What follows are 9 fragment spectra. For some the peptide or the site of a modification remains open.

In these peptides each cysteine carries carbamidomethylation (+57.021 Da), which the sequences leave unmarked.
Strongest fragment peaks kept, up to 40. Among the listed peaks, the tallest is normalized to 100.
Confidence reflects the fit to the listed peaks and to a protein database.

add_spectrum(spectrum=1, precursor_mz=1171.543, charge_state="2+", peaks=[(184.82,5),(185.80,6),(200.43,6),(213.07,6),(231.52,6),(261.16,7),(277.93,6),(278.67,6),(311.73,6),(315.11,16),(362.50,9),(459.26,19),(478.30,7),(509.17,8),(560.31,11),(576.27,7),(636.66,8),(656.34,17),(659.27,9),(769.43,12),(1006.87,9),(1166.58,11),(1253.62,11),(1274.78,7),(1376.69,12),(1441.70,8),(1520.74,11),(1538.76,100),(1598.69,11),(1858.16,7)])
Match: ISSNGSEEPSTSFSYLFNTFK
Est. probability: 0.90
Matched peaks: 656.34 (y5), 769.43 (y6), 1166.58 (y9), 1253.62 (y10), 1441.70 (y12), 1520.74 (y13-18), 1538.76 (y13)

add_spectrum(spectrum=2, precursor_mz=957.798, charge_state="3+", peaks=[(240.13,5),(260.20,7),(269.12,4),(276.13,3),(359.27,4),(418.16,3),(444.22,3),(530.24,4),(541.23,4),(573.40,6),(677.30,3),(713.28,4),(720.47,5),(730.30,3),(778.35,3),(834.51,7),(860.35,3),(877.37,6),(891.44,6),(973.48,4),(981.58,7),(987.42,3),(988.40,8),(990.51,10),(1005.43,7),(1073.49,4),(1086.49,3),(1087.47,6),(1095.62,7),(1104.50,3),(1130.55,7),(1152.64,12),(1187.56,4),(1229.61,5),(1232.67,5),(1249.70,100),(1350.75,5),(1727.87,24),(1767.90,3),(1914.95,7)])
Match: QKDADGDFQVTDSNTPGNFNFTLVLK
Est. probability: 0.99
Matched peaks: 240.13 (b2-17), 260.20 (y2), 269.12 (internal-PGN), 276.13 (internal-FQ), 359.27 (y3), 418.16 (internal-TDSN), 530.24 (internal-PGNFN), 541.23 (b5-17), 573.40 (y5), 677.30 (internal-PGNFNF), 713.28 (b7-17), 720.47 (y6), 730.30 (b7), 834.51 (y7), 860.35 (b8-17), 877.37 (b8), 981.58 (y8), 987.42 (b9-18), 988.40 (b9-17), 1005.43 (b9), 1086.49 (b10-18), 1087.47 (b10-17), 1095.62 (y9), 1104.50 (b10), 1152.64 (y10), 1232.67 (y11-17), 1249.70 (y11), 1350.75 (y12), 1767.90 (y16)

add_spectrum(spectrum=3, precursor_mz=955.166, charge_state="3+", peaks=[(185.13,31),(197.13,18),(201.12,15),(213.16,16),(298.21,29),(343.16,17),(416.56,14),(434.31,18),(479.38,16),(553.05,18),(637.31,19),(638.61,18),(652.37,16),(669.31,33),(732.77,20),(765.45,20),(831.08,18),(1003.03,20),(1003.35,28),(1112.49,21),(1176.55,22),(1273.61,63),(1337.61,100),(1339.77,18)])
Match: AILPVILNDLVTYTPQEIQETSM(+15.99)MK
Est. probability: 0.30
Competing matches: AILPVILNDLVTYTPQEIQETSMM(+15.99)K, 0.30
The peaks do not settle the modification site.
Matched peaks (best match): 185.13 (b2), 298.21 (b3), 343.16 (internal-LND), 637.31 (y11-64^2), 652.37 (internal-PVILND), 669.31 (y11^2), 1112.49 (y9), 1176.55 (y10-64), 1273.61 (y11-64), 1337.61 (y11)

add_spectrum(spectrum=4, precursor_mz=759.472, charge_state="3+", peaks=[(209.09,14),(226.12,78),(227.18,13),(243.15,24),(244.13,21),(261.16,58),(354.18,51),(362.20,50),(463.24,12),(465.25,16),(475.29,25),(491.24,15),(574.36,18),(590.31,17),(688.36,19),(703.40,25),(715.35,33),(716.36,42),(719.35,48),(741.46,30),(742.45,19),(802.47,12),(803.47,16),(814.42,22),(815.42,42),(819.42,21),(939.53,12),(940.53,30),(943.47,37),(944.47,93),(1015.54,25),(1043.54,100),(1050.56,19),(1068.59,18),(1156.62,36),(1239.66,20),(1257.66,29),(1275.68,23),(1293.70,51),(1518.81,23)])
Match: no confident match

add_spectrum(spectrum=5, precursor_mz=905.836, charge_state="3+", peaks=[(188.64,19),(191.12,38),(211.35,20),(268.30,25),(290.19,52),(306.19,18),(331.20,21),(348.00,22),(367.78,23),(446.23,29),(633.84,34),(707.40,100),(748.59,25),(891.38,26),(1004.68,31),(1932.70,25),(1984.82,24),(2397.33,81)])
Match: none found

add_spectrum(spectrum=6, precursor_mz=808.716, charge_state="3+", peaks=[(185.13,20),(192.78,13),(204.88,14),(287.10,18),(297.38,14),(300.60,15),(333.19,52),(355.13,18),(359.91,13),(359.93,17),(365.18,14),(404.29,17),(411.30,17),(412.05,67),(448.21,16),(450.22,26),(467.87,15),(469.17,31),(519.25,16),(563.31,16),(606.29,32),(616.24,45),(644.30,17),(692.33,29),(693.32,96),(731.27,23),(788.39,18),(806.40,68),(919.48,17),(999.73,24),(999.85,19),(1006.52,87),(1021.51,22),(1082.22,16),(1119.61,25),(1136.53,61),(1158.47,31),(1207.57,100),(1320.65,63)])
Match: none found

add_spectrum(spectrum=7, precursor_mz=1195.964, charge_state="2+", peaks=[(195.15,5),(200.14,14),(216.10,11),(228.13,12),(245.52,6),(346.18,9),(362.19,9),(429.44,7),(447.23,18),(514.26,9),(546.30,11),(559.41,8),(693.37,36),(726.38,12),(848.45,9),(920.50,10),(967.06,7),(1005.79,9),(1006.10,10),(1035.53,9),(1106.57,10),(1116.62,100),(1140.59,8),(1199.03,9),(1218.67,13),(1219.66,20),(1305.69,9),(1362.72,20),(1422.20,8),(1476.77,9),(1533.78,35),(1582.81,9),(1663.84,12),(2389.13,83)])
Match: no peptide assigned

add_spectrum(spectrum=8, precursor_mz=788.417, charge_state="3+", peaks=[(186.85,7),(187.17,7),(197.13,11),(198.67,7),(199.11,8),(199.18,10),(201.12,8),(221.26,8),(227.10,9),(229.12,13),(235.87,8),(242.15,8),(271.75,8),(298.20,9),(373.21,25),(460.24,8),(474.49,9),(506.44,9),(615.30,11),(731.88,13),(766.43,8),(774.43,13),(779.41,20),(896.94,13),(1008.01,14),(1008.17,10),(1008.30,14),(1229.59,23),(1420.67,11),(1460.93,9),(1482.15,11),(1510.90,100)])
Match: unknown

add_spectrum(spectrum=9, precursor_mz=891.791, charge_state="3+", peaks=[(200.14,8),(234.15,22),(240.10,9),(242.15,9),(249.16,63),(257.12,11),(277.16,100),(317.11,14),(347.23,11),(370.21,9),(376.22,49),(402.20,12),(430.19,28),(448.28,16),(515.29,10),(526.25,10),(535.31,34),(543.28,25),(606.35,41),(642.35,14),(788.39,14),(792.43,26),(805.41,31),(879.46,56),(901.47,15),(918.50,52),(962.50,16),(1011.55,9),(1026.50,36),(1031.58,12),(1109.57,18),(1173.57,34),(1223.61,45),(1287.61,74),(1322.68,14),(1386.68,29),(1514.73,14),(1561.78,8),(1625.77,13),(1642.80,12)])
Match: LYVISDNIIQQVNFM(+15.99)SWASTLSK
Est. probability: 0.99
Matched peaks: 234.15 (y2), 242.15 (internal-IQ), 249.16 (a2), 257.12 (internal-QQ), 277.16 (b2), 317.11 (internal-SDN), 347.23 (y3), 370.21 (internal-IQQ), 376.22 (b3), 430.19 (internal-ISDN), 448.28 (y4), 535.31 (y5), 606.35 (y6), 788.39 (b7-17), 792.43 (y7), 805.41 (b7), 879.46 (y8), 901.47 (b8-17), 918.50 (b8), 962.50 (y9-64), 1026.50 (y9), 1031.58 (b9), 1109.57 (y10-64), 1173.57 (y10), 1223.61 (y11-64), 1287.61 (y11), 1322.68 (y12-64), 1386.68 (y12), 1514.73 (y13), 1625.77 (y14-17), 1642.80 (y14)

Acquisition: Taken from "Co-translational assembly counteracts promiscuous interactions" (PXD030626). Sample species: Saccharomyces cerevisiae. The study asks whether structural motifs in yeast nucleoporins drive co-translational assembly of nuclear pore subcomplexes. Quantitative mass spectrometry of StrepII-tagged Nsp1 pull-downs compared complex composition between Nup57 wild-type and Nup57 mutant strains (alpha-beta domain deletion and CCS1 chimeras with Nup82). Protease used: trypsin. Measured on Orbitrap Fusion Lumos. Charge deconvolution was applied to those fragments whose charge was readable.